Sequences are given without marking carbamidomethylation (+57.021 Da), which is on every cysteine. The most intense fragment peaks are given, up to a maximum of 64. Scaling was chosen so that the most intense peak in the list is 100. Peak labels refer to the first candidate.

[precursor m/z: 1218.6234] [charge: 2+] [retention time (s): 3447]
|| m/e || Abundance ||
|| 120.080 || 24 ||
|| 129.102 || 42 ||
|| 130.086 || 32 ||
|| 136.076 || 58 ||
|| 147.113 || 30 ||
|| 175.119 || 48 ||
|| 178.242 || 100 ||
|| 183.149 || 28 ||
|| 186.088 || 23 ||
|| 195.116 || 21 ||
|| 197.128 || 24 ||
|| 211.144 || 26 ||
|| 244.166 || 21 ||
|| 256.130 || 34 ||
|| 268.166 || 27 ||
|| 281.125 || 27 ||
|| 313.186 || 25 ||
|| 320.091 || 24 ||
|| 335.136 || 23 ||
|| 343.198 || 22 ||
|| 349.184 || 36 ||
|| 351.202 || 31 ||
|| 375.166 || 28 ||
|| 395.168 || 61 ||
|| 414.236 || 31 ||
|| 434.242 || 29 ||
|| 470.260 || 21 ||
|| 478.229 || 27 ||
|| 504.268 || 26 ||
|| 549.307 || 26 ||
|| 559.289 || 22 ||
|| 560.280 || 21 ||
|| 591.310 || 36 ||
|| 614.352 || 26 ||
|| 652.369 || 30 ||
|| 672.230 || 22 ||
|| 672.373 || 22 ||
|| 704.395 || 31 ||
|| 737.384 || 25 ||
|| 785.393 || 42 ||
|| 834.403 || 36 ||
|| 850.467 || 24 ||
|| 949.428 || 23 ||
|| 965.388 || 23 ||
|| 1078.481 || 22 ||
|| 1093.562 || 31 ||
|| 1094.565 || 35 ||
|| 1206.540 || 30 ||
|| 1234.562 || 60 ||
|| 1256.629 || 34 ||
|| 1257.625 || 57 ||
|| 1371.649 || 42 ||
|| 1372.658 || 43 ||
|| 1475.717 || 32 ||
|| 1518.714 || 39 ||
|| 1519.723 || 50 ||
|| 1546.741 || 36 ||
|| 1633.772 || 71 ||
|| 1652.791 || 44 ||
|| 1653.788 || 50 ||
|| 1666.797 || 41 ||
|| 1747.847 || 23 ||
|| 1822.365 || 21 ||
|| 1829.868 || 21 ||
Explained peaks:
m/z 147.113: y1
m/z 504.268: y4
m/z 834.403: y7
m/z 949.428: y8
m/z 1078.481: y9
m/z 1234.562: y11
m/z 1475.717: y13
m/z 1546.741: y14
m/z 1633.772: y15
m/z 129.102: y1-18
m/z 130.086: y1-17
m/z 375.166: b3-18
m/z 559.289: b5-18
m/z 672.373: b6-18
m/z 313.186: internal QLA
m/z 343.198: internal TQL
m/z 414.236: internal TQLA
m/z 136.076: immonium Y
Best candidate: YTQLALISAIQGVEDCGIDLEK
Reliability: strong
Error: +2.8 ppm | Explained intensity: 29% | Bond coverage: 9 of 21 | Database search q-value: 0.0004 | Protein match: 3-oxoacyl-[acyl-carrier-protein] synthase 2 (fabF, A0A2D3LI89) | Position in protein: 74-95 | Protein's organism: Prevotella intermedia | Order not shown by the fragments: Y1-I7, I10-Q11, G12-V13, C16-I18, D19-E21
Probably co-isolated: LTADGM[+15.9949]YFFDYGNAFLLESSR (2+, m/z 1217.06): y1 175.119, y3 349.184, y4 478.229, y5 591.310, y6 704.395, y10 1093.562, y11 1256.629, y12 1371.649, y13 1518.714

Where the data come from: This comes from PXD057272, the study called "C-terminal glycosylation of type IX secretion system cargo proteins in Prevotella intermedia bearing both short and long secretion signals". Source organism: Prevotella intermedia ATCC 25611 = DSM 20706. Sample details: strain: ATCC 25611; medium: brain-heart infusion and tryptic soy broth with hemin, vitamin K and cysteine; time: 24 h growth. The protein sample was treated with trypsin for digestion. What were the spectra measured on? Orbitrap Fusion Lumos.